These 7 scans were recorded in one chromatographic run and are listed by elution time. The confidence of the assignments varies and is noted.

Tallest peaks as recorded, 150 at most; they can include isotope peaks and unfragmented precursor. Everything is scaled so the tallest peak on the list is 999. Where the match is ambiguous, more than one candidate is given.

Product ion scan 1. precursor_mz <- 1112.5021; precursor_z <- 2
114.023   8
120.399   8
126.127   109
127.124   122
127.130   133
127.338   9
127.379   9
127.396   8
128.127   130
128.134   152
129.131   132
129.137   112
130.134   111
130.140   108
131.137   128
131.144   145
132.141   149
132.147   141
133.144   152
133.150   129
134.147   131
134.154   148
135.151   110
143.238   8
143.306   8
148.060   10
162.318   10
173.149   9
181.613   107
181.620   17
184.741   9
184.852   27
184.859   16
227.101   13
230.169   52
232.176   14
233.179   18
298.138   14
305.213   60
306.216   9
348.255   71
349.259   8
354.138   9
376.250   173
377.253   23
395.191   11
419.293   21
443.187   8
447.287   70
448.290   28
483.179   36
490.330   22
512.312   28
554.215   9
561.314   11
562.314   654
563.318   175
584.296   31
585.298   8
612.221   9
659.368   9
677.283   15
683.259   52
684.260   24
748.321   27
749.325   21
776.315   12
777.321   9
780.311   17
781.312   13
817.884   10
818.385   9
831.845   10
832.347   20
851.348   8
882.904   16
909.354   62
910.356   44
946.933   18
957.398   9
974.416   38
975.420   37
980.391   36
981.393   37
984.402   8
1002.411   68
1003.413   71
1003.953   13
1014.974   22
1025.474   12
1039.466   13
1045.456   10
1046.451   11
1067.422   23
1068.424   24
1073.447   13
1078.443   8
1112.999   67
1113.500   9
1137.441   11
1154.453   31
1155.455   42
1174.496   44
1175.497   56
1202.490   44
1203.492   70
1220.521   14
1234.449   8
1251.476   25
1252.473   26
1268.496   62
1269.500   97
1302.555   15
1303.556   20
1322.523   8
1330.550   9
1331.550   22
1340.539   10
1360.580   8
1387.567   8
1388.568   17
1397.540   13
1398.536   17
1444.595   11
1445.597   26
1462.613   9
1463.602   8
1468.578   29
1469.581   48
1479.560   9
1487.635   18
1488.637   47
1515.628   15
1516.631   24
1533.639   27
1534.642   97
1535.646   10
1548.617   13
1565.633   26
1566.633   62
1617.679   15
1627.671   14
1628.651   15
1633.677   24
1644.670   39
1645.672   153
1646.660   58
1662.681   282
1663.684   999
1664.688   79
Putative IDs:
  (tmtpro)-AADPPAENSSAPEAEQGGAE plus a sodium ion in place of a proton (+21.982 Da), site not determined - 90%
Identified fragments:
  483.18 y5
  612.22 y6
  683.26 y7
  909.35 y9
  980.39 y10
  1067.42 y11
  1154.45 y12
  1268.50 y13
  1397.54 y14
  1468.58 y15
  1565.63 y16
  1662.68 y17
  376.25 b1
  447.29 b2
  562.31 b3
  659.37 b4
  1251.48 y13-NH3
  1644.67 y17-H2O
  348.26 a1
  419.29 a2
  298.14 int(PAE)
  395.19 int(PPAE)
  305.21 cleaved tag
  126.13 reporter
  127.12 reporter
  127.13 reporter
  128.13 reporter
  128.13 reporter
  129.13 reporter
  129.14 reporter
  130.13 reporter
  130.14 reporter
  131.14 reporter
  131.14 reporter
  132.14 reporter
  132.15 reporter
  133.14 reporter
  133.15 reporter
  134.15 reporter
  134.15 reporter
  135.15 reporter
  306.22 cleaved tag 13C
  349.26 a1 13C
  377.25 b1 13C
  448.29 b2 13C
  563.32 b3 13C
  684.26 y7 13C
  910.36 y9 13C
  981.39 y10 13C
  1068.42 y11 13C
  1155.46 y12 13C
  1252.47 y13-NH3 13C
  1269.50 y13 13C
  1398.54 y14 13C
  1469.58 y15 13C

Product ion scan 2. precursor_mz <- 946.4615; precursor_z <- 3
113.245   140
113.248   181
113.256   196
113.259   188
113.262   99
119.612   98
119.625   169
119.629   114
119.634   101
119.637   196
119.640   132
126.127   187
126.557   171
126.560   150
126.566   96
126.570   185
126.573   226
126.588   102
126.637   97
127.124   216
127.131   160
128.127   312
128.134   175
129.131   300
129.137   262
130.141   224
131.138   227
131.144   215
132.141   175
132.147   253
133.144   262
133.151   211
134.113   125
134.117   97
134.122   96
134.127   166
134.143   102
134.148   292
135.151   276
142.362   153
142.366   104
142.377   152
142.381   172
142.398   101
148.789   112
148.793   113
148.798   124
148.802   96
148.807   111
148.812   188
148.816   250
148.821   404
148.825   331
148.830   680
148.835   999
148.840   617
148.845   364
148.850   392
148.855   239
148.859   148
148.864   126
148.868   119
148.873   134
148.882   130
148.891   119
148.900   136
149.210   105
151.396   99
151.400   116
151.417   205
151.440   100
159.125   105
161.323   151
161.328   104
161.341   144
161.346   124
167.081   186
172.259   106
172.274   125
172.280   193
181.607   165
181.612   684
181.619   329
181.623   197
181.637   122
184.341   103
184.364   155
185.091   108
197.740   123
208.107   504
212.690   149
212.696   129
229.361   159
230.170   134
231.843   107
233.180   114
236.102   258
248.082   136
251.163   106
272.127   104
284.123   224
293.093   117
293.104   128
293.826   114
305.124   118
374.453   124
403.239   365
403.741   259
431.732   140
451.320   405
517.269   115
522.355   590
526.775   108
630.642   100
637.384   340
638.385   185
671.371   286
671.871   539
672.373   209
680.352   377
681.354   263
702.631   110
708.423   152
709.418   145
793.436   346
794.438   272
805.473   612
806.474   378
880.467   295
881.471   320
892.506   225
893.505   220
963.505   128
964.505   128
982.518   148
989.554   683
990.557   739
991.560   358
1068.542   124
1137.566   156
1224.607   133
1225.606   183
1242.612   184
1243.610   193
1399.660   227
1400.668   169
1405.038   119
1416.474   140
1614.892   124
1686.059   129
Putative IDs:
  (tmtpro)-GSSGSLSTSSSSS(ph)PPGTPSPADAK(tmtpro) - 70%
  (tmtpro)-GSSGSLSTSSSSSPPGT(ph)PSPADAK(tmtpro) - 10%
  (tmtpro)-GSSGSLSTSSSS(ph)SPPGTPSPADAK(tmtpro) - 10%
The peaks do not settle the modification site.
Identified fragments, taking the likeliest candidate:
  451.32 y1
  522.36 y2
  637.38 y3
  708.42 y4
  805.47 y5
  403.24 y5(2+)
  892.51 y6
  989.55 y7
  671.37 y11(2+)
  680.35 b5
  793.44 b6
  880.47 b7
  1068.54 b9
  1242.61 b11
  963.51 b8-H2O
  1137.57 b10-H2O
  1224.61 b11-H2O
  284.12 int(PAD)
  126.13 reporter
  127.12 reporter
  127.13 reporter
  128.13 reporter
  128.13 reporter
  129.13 reporter
  129.14 reporter
  130.14 reporter
  131.14 reporter
  131.14 reporter
  132.14 reporter
  132.15 reporter
  133.14 reporter
  133.15 reporter
  134.14 reporter
  134.15 reporter
  135.15 reporter
  403.74 y5(2+) 13C
  638.39 y3 13C
  681.35 b5 13C
  794.44 b6 13C
  806.47 y5 13C
  881.47 b7 13C
  893.51 y6 13C
  964.51 b8-H2O 13C
  990.56 y7 13C
  991.56 y7 13C2
  1225.61 b11-H2O 13C
  1243.61 b11 13C

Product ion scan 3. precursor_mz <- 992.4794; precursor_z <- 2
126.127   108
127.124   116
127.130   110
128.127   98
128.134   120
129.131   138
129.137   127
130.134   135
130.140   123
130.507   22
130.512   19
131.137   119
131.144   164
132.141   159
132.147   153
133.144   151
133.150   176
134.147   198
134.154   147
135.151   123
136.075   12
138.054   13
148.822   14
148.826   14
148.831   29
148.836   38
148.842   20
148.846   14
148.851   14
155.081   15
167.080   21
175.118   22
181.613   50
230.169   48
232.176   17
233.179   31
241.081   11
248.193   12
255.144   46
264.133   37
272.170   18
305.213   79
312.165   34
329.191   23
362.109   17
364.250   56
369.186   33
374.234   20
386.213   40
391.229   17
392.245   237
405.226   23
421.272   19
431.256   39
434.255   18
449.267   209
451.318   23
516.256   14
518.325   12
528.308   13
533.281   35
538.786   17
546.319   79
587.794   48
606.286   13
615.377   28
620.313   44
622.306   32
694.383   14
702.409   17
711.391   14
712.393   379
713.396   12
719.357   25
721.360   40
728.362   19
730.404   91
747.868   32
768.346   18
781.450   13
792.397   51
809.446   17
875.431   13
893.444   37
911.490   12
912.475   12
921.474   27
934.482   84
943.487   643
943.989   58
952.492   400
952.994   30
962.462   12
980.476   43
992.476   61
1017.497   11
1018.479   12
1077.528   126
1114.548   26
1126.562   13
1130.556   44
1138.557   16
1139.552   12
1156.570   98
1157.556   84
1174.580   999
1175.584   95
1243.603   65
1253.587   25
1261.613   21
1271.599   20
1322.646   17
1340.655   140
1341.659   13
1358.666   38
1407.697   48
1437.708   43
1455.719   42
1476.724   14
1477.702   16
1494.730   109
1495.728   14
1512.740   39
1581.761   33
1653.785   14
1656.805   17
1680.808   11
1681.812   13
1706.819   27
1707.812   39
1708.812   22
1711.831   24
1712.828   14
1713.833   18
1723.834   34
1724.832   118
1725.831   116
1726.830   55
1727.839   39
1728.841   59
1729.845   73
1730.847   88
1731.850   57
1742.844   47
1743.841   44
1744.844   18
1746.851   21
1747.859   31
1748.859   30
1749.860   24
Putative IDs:
  (tmtpro)-SGPPS(ph)PPSTATSFGGPR - 99%
PTMs: a TMTpro tag on the N-terminus and phosphorylation on S5
Identified fragments:
  175.12 y1
  272.17 y2
  329.19 y3
  386.21 y4
  533.28 y5
  620.31 y6
  721.36 y7
  792.40 y8
  893.44 y9
  980.48 y10
  1077.53 y11
  1174.58 y12
  587.79 y12(2+)
  768.35 y15(2+)
  392.25 b1
  449.27 b2
  546.32 b3
  255.14 y2-NH3
  312.17 y3-NH3
  369.19 y4-NH3
  516.26 y5-NH3
  875.43 y9-H2O
  962.46 y10-H2O
  1156.57 y12-H2O
  1157.56 y12-NH3
  1243.60 y13-H3PO4
  622.31 y13-H3PO4(2+)
  1340.66 y14-H3PO4
  1437.71 y15-H3PO4
  719.36 y15-H3PO4(2+)
  1494.73 y16-H3PO4
  747.87 y16-H3PO4(2+)
  431.26 b2-H2O
  528.31 b3-H2O
  712.39 b5-H3PO4
  809.45 b6-H3PO4
  364.25 a1
  421.27 a2
  518.33 a3
  943.49 parent-H3PO4(2+)
  992.48 parent(2+)
  155.08 int(GP)
  362.11 int(PPS(ph))
  305.21 cleaved tag
  126.13 reporter
  127.12 reporter
  127.13 reporter
  128.13 reporter
  128.13 reporter
  129.13 reporter
  129.14 reporter
  130.13 reporter
  130.14 reporter
  131.14 reporter
  131.14 reporter
  132.14 reporter
  132.15 reporter
  133.14 reporter
  133.15 reporter
  134.15 reporter
  134.15 reporter
  135.15 reporter
  713.40 b5-H3PO4 13C
  943.99 parent-H3PO4(2+) 13C
  1175.58 y12 13C
  1341.66 y14-H3PO4 13C
  1495.73 y16-H3PO4 13C

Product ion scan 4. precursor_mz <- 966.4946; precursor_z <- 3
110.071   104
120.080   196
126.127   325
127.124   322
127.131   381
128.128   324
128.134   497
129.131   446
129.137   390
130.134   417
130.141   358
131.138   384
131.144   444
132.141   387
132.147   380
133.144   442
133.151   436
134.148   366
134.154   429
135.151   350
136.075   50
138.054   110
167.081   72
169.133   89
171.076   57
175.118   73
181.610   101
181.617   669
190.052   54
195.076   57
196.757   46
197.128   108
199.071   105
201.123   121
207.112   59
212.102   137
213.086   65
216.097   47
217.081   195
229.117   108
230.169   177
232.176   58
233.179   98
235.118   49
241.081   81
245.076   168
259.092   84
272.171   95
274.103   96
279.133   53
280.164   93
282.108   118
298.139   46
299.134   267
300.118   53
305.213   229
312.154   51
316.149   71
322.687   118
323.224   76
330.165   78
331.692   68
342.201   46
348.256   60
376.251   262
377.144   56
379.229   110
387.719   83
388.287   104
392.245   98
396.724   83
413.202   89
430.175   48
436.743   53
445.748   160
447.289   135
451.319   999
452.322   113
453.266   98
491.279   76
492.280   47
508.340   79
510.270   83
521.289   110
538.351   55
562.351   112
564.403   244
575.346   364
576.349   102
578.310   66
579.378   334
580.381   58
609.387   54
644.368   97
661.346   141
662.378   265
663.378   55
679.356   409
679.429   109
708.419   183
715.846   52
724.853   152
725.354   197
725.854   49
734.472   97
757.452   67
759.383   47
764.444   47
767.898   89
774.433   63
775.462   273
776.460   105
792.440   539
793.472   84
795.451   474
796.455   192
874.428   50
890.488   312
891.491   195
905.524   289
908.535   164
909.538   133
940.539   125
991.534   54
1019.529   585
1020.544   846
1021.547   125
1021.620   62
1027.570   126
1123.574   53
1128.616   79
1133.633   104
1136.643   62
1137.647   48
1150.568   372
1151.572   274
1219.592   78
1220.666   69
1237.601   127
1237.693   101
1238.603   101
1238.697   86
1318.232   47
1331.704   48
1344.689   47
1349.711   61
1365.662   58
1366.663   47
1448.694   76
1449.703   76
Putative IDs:
  (tmtpro)-AAQSLDEMSQT(ph)ITDLLSEQK(tmtpro) as its M+1 isotope - 98%
PTMs: a TMTpro tag on the N-terminus, phosphorylation on T11 and a TMTpro tag on K20
Identified fragments:
  451.32 y1
  579.38 y2
  708.42 y3
  795.45 y4
  908.54 y5
  1021.62 y6
  1136.64 y7
  1237.69 y8
  376.25 b1
  447.29 b2
  575.35 b3
  662.38 b4
  775.46 b5
  890.49 b6
  1019.53 b7
  1150.57 b8
  1237.60 b9
  1365.66 b10
  562.35 y2-NH3
  1220.67 y8-NH3
  644.37 b4-H2O
  757.45 b5-H2O
  1219.59 b9-H2O
  1448.69 b11-H3PO4
  348.26 a1
  991.53 a7
  298.14 int(SLD-H2O)
  312.15 int(ITD-H2O)
  316.15 int(SLD)
  330.17 int(ITD)
  342.20 int(DLL)
  305.21 cleaved tag
  126.13 reporter
  127.12 reporter
  127.13 reporter
  128.13 reporter
  128.13 reporter
  129.13 reporter
  129.14 reporter
  130.13 reporter
  130.14 reporter
  131.14 reporter
  131.14 reporter
  132.14 reporter
  132.15 reporter
  133.14 reporter
  133.15 reporter
  134.15 reporter
  134.15 reporter
  135.15 reporter
  452.32 y1 13C
  576.35 b3 13C
  580.38 y2 13C
  663.38 b4 13C
  776.46 b5 13C
  796.46 y4 13C
  891.49 b6 13C
  909.54 y5 13C
  1137.65 y7 13C
  1151.57 b8 13C
  1238.60 b9 13C
  1238.70 y8 13C
  1366.66 b10 13C
  1449.70 b11-H3PO4 13C

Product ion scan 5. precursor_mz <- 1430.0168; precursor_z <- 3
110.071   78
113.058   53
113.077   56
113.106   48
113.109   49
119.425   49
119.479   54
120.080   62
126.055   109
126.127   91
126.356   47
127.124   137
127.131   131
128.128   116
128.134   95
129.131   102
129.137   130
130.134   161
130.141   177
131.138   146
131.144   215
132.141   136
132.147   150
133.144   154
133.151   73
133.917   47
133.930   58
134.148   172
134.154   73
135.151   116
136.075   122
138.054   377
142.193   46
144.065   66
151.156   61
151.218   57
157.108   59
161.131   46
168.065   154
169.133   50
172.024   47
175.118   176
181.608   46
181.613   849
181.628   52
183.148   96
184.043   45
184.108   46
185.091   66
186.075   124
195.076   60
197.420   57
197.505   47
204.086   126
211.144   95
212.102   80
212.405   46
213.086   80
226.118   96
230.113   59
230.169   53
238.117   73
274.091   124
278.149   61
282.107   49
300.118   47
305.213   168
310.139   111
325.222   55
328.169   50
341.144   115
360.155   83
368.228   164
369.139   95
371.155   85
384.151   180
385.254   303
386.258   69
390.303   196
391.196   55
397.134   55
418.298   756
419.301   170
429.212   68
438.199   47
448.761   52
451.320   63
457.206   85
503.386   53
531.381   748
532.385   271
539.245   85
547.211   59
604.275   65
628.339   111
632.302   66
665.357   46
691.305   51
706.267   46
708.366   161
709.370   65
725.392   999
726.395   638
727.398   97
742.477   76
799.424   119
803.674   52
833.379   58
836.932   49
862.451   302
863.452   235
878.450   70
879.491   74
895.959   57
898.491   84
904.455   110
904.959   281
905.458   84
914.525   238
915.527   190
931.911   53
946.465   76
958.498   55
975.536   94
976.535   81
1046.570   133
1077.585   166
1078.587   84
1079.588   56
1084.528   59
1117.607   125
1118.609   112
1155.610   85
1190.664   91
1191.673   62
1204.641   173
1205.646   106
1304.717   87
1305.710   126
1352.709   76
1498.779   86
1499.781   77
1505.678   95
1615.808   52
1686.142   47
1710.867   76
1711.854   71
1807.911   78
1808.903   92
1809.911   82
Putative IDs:
  (tmtpro)-LLPNGDYLNVS(ph)PSDAVTTGT(ph)PPDFFSAALHPGGEPLR as its M+1 isotope - 35%
  (tmtpro)-LLPNGDYLNVS(ph)PS(ph)DAVTTGTPPDFFSAALHPGGEPLR as its M+1 isotope - 25%
  (tmtpro)-LLPNGDYLNVS(ph)PSDAVT(ph)TGTPPDFFSAALHPGGEPLR as its M+1 isotope - 5%
  (tmtpro)-LLPNGDYLNVS(ph)PSDAVTT(ph)GTPPDFFSAALHPGGEPLR as its M+1 isotope - 5%
  something unlisted - 30%
The peaks do not settle the modification site.
Identified fragments, taking the likeliest candidate:
  175.12 y1
  385.25 y3
  628.34 y6
  725.39 y7
  862.45 y8
  975.54 y9
  1046.57 y10
  1117.61 y11
  1204.64 y12
  1498.78 y14
  1710.87 y16
  1807.91 y17
  904.46 y17(2+)
  418.30 b1
  531.38 b2
  742.48 b4
  914.53 b6
  1077.59 b7
  1190.66 b8
  1304.72 b9
  157.11 y1-H2O
  368.23 y3-NH3
  708.37 y7-NH3
  390.30 a1
  503.39 a2
  183.15 int(LP-CO)
  184.11 int(PN-CO)
  185.09 int(PS)
  211.14 int(LP)
  212.10 int(PN)
  213.09 int(PD)
  230.11 int(SAA)
  282.11 int(PSD-H2O)
  300.12 int(PSD)
  310.14 int(PPD)
  341.14 int(PGGE)
  360.16 int(PDF)
  371.16 int(PSDA)
  384.15 int(PNGD)
  391.20 int(YLN)
  438.20 int(PGGEP)
  457.21 int(PPDF)
  547.21 int(PNGDY)
  604.28 int(PPDFF)
  691.31 int(PPDFFS)
  110.07 imm(H)
  120.08 imm(F)
  136.08 imm(Y)
  305.21 cleaved tag
  126.13 reporter
  127.12 reporter
  127.13 reporter
  128.13 reporter
  128.13 reporter
  129.13 reporter
  129.14 reporter
  130.13 reporter
  130.14 reporter
  131.14 reporter
  131.14 reporter
  132.14 reporter
  132.15 reporter
  133.14 reporter
  133.15 reporter
  134.15 reporter
  134.15 reporter
  135.15 reporter
  386.26 y3 13C
  419.30 b1 13C
  532.39 b2 13C
  709.37 y7-NH3 13C
  726.40 y7 13C
  727.40 y7 13C2
  863.45 y8 13C
  904.96 y17(2+) 13C
  905.46 y17(2+) 13C2
  915.53 b6 13C
  976.54 y9 13C
  1078.59 b7 13C
  1079.59 b7 13C2
  1118.61 y11 13C
  1191.67 b8 13C
  1205.65 y12 13C
  1305.71 b9 13C
  1499.78 y14 13C
  1808.90 y17 13C
  1809.91 y17 13C2

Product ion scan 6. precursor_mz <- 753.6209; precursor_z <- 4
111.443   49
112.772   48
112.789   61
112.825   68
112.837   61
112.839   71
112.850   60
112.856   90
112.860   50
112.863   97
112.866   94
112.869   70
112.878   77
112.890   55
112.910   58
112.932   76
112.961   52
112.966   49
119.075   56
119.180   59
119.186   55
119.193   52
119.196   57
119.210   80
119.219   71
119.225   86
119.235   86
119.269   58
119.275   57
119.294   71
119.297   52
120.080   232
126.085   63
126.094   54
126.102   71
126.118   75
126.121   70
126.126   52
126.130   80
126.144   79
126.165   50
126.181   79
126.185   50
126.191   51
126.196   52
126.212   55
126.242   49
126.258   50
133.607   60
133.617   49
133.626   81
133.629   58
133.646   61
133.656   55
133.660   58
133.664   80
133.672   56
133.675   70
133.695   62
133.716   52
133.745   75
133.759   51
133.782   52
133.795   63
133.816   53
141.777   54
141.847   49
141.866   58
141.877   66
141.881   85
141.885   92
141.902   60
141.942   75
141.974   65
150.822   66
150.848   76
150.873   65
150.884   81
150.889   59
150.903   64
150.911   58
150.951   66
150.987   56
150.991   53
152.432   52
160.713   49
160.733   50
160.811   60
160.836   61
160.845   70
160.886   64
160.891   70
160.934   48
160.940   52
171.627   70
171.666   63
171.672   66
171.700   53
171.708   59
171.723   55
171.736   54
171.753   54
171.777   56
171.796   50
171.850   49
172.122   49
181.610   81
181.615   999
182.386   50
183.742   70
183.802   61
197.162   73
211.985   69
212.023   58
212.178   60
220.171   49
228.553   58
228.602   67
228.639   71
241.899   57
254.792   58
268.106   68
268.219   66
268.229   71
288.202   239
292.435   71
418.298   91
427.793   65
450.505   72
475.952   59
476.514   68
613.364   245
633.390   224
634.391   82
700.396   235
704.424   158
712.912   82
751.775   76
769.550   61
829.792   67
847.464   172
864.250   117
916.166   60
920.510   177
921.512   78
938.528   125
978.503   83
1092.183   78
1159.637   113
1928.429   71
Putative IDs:
  (tmtpro)-ITNAFSIIETENS(ph)NNMFSPLDLR as its M+1 isotope - 55%
  (tmtpro)-ITNAFSIIET(ph)ENSNNMFSPLDLR as its M+1 isotope - 30%
  something unlisted - 15%
The peaks do not settle the modification site.
Identified fragments, taking the likeliest candidate:
  288.20 y2
  613.36 y5
  700.40 y6
  847.46 y7
  978.50 y8
  418.30 b1
  633.39 b3
  704.42 b4
  938.53 b6
  920.51 b6-H2O
  120.08 imm(F)
  126.12 reporter
  126.12 reporter
  126.13 reporter
  126.13 reporter
  634.39 b3 13C
  921.51 b6-H2O 13C

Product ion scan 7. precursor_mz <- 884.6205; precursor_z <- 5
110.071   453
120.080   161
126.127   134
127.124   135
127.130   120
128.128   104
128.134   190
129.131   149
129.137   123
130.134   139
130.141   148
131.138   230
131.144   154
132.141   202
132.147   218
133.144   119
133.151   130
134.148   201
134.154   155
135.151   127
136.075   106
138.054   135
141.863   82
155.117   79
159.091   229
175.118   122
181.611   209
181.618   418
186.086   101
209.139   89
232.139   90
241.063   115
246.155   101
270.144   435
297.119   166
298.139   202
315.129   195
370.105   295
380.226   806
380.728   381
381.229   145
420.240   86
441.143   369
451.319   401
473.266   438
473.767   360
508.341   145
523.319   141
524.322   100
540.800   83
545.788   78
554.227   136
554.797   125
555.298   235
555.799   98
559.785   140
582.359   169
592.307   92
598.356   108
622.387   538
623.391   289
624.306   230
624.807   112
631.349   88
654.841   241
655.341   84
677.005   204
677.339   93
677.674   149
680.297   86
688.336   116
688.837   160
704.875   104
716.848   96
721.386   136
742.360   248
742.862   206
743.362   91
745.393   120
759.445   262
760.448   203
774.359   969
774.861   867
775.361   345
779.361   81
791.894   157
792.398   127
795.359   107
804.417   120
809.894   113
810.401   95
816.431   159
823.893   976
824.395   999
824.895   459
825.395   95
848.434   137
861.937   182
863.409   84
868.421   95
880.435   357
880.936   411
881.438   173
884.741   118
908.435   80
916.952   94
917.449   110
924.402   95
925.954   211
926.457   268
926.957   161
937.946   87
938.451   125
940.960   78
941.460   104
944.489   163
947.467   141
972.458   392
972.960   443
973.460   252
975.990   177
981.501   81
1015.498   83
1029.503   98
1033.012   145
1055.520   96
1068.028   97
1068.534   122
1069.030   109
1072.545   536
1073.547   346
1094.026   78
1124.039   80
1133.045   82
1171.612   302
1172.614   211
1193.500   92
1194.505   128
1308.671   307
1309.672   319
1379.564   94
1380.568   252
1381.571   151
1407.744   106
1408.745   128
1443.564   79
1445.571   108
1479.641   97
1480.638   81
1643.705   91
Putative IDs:
  (tmtpro)-DLGMM(ox)IHEQGDVIDS(ph)IEANVENAEVHVQQANQQLSR as its M+1 isotope - 60%
  (tmtpro)-DLGMM(ox)IHEQGDVIDS(ph)IEANVEN(deam)AEVHVQQANQQLSR - 35%
A deamidated peptide is hard to tell from a heavier isotope of the unmodified one.
Identified fragments, taking the likeliest candidate:
  175.12 y1
  631.35 y5
  745.39 y6
  816.43 y7
  944.49 y8
  1072.55 y9
  1171.61 y10
  1308.67 y11
  654.84 y11(2+)
  1407.74 y12
  804.42 y14(2+)
  925.95 y16(2+)
  1068.03 y19(2+)
  420.24 b1
  721.39 b4
  868.42 b5
  981.50 b6
  559.79 b7(2+)
  624.31 b8(2+)
  688.34 b9(2+)
  716.85 b10(2+)
  774.36 b11(2+)
  823.89 b12(2+)
  880.44 b13(2+)
  937.95 b14(2+)
  1055.52 y9-NH3
  916.95 y16-H2O(2+)
  1124.04 y20-NH3(2+)
  972.46 b15-H3PO4(2+)
  297.12 int(EQG-H2O)
  315.13 int(EQG)
  110.07 imm(H)
  126.13 reporter
  127.12 reporter
  127.13 reporter
  128.13 reporter
  128.13 reporter
  129.13 reporter
  129.14 reporter
  130.13 reporter
  130.14 reporter
  131.14 reporter
  131.14 reporter
  132.14 reporter
  132.15 reporter
  133.14 reporter
  133.15 reporter
  134.15 reporter
  134.15 reporter
  135.15 reporter
  624.81 b8(2+) 13C
  655.34 y11(2+) 13C
  688.84 b9(2+) 13C
  774.86 b11(2+) 13C
  775.36 b11(2+) 13C2
  824.40 b12(2+) 13C
  824.90 b12(2+) 13C2
  825.40 b12(2+) 13C3
  880.94 b13(2+) 13C
  881.44 b13(2+) 13C2
  917.45 y16-H2O(2+) 13C
  926.46 y16(2+) 13C
  926.96 y16(2+) 13C2
  938.45 b14(2+) 13C
  972.96 b15-H3PO4(2+) 13C
  973.46 b15-H3PO4(2+) 13C2
  1068.53 y19(2+) 13C
  1069.03 y19(2+) 13C2
  1073.55 y9 13C
  1172.61 y10 13C
  1309.67 y11 13C
  1408.75 y12 13C

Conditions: Sampled organism(s): Homo sapiens. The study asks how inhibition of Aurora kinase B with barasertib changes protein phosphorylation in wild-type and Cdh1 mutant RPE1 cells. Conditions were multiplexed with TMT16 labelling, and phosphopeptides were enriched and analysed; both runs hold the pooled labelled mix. Recorded for this sample: strain: RPE1; material: cells; tmt mix: wild type and Cdh1 mutant, barasertib and untreated. Protein digestion was performed with trypsin. Peptides were fragmented with HCD and the spectra were recorded on Orbitrap Eclipse.